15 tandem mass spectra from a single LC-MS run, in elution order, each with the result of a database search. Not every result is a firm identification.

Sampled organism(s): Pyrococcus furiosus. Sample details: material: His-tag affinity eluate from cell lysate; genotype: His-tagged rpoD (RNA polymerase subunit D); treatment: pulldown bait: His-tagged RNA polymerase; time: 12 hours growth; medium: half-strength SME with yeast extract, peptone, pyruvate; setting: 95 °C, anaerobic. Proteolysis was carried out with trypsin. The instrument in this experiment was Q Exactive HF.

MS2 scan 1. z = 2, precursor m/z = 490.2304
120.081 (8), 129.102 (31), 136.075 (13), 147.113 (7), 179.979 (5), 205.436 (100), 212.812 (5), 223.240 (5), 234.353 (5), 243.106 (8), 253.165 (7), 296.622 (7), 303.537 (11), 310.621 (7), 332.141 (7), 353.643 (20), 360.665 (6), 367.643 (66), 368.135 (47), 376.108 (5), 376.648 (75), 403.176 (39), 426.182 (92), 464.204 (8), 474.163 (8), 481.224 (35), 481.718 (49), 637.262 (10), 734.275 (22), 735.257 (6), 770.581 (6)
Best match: not identified

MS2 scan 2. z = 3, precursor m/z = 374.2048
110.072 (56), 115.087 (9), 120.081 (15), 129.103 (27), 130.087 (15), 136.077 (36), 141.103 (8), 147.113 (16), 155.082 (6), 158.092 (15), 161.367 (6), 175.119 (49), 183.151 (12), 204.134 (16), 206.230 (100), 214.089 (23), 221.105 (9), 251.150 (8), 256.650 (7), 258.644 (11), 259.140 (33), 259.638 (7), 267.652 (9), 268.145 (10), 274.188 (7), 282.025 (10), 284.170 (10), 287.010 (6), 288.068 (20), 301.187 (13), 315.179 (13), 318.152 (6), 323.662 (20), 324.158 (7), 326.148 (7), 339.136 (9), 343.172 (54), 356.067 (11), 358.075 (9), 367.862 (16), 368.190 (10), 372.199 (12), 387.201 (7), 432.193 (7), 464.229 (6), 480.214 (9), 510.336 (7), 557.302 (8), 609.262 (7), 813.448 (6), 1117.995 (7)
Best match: none found

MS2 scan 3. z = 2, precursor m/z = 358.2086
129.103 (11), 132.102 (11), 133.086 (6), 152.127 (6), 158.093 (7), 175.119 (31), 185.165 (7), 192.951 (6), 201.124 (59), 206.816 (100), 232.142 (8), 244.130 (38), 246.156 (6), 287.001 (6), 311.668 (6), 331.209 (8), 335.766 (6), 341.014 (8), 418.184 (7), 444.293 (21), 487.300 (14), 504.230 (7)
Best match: no confident match

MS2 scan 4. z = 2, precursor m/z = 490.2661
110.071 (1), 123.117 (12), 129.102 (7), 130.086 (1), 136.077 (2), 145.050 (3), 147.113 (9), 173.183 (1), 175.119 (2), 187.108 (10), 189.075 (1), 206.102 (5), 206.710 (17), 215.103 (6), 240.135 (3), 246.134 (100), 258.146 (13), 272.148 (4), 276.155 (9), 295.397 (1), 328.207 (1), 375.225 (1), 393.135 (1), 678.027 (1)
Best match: no peptide assigned

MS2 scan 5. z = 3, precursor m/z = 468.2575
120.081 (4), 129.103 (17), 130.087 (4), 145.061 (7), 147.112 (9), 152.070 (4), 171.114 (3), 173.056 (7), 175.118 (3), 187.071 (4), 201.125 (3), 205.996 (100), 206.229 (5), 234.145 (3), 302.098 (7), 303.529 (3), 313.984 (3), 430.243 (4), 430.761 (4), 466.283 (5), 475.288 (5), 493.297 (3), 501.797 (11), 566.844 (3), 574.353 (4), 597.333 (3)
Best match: none found

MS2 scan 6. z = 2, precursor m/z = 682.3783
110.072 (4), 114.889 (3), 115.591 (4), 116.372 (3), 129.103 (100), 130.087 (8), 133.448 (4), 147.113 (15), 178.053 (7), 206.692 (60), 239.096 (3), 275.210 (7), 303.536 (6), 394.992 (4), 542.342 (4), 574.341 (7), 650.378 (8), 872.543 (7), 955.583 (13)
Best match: no confident match

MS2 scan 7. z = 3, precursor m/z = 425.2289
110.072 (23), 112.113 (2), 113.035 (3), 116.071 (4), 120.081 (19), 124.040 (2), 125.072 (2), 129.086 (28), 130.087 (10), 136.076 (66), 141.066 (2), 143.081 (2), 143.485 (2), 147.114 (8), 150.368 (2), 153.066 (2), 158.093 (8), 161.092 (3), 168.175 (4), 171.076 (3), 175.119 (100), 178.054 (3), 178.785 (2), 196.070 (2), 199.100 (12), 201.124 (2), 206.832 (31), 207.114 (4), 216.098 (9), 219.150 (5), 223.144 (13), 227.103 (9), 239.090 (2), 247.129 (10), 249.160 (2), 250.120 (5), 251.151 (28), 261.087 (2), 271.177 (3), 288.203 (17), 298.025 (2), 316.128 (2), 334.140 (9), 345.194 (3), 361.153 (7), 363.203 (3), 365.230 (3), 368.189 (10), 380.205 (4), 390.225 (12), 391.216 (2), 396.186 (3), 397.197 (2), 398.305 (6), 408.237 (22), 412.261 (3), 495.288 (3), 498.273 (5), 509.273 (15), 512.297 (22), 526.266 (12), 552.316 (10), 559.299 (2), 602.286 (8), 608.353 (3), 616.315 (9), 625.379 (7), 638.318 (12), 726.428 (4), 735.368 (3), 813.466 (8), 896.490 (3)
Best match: none found

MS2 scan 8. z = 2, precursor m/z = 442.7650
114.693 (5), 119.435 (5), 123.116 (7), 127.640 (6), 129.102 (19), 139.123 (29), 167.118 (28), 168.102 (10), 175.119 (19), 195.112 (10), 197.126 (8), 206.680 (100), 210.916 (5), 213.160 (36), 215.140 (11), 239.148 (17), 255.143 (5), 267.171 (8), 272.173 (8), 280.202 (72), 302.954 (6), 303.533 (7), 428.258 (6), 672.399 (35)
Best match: unknown

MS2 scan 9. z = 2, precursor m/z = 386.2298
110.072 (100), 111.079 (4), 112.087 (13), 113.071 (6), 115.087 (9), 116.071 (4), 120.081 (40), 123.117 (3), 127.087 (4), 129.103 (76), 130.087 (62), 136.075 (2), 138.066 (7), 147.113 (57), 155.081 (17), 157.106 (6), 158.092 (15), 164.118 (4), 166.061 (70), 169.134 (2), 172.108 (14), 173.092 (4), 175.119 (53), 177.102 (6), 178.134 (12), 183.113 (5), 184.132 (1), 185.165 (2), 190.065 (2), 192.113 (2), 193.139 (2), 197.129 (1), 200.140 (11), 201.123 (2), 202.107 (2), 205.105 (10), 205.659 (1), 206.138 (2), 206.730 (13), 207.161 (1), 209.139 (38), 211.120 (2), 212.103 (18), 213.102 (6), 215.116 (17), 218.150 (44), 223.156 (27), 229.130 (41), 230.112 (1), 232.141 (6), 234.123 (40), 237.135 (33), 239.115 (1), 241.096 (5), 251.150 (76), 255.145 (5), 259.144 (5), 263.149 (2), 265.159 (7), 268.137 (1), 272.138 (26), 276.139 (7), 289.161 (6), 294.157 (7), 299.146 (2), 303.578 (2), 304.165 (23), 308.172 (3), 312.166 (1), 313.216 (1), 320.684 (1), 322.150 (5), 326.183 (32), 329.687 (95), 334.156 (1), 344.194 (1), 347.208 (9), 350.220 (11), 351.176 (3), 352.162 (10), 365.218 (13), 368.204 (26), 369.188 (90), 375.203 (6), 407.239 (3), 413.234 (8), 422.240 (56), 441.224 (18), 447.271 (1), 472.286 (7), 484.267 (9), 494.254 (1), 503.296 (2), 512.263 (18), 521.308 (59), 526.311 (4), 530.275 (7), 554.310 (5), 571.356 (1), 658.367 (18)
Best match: none found

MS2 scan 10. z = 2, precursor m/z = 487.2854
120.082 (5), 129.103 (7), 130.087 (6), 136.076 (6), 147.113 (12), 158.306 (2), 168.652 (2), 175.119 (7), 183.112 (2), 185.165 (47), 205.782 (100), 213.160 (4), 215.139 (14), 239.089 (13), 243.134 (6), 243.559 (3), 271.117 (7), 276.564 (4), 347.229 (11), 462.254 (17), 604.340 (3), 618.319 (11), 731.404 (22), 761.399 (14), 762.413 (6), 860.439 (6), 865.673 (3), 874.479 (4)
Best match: VLDALDSIK
Confidence: very likely, 85%
PTMs: none
Calculated mass: 972.5492 Da
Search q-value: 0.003
Fragment annotation: [(129.103, "y_1-H2O"), (130.087, "y_1-NH3"), (147.113, "y_1"), (185.165, "a_2"), (213.160, "b_2"), (347.229, "y_3"), (462.254, "y_4"), (761.399, "y_7"), (874.479, "y_8")]

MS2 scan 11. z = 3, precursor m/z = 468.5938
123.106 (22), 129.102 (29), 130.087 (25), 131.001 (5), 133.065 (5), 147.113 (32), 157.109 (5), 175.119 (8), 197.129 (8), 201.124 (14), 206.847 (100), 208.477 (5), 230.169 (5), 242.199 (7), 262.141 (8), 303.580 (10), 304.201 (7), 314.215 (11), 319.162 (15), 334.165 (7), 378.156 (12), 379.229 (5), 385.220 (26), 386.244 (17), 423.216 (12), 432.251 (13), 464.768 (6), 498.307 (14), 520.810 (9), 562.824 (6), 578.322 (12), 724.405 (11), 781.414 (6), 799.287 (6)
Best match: none found

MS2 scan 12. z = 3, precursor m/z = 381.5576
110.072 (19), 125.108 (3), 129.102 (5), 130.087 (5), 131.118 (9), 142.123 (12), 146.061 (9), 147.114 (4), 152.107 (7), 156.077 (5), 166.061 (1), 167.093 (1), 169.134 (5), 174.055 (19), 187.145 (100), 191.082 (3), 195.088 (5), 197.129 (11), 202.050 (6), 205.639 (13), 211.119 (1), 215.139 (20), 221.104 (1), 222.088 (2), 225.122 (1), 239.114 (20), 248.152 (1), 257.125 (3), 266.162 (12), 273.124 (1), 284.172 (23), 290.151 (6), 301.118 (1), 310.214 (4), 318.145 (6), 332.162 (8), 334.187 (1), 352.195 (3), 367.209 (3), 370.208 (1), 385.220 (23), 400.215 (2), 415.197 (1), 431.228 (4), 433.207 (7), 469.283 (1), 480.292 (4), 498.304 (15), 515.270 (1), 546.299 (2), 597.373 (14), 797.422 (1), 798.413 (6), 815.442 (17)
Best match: unassigned

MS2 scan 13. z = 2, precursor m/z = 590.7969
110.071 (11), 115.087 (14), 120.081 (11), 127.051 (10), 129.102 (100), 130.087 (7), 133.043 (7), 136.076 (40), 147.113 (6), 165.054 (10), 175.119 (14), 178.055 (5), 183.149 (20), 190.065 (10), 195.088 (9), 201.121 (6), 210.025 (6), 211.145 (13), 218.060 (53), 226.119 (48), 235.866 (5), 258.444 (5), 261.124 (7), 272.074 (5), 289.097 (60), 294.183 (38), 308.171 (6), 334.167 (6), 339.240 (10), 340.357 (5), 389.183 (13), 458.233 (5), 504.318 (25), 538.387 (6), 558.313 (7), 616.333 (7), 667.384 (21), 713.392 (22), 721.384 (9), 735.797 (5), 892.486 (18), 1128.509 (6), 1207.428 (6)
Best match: no reliable match

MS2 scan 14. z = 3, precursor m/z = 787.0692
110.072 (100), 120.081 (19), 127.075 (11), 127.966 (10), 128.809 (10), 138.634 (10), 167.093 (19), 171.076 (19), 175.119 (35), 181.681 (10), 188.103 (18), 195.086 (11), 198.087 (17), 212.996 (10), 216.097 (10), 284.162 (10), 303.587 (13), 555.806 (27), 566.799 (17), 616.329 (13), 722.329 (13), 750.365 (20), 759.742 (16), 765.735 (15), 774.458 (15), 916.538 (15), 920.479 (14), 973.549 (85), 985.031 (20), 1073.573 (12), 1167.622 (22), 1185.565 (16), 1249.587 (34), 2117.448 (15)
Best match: FGEM(ox)ERDVLVGHGAAMLLIER
Confidence: very likely, 90%
PTMs: oxidation on M4
Calculated mass: 2358.1824 Da
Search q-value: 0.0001
Fragment annotation: [(110.072, "immonium H"), (120.081, "immonium F"), (167.093, "int GH-CO"), (175.119, "y_1"), (195.086, "int GH"), (555.806, "y_10++"), (722.329, "b_13++"), (765.735, "precursor-CH4SO+++"), (774.458, "y_6"), (916.538, "y_8"), (973.549, "y_9"), (1167.622, "y_11"), (1249.587, "b_11")]

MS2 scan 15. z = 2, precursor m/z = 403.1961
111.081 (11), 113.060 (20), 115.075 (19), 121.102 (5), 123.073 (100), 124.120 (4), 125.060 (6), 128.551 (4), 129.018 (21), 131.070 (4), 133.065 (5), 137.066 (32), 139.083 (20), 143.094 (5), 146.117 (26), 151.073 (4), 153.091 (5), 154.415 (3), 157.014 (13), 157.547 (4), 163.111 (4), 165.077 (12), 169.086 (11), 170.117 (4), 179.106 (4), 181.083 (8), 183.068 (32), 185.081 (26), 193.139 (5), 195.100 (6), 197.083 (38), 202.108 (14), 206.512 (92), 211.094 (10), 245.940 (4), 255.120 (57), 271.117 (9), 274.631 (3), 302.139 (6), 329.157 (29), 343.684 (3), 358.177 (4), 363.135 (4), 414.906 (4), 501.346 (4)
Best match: none found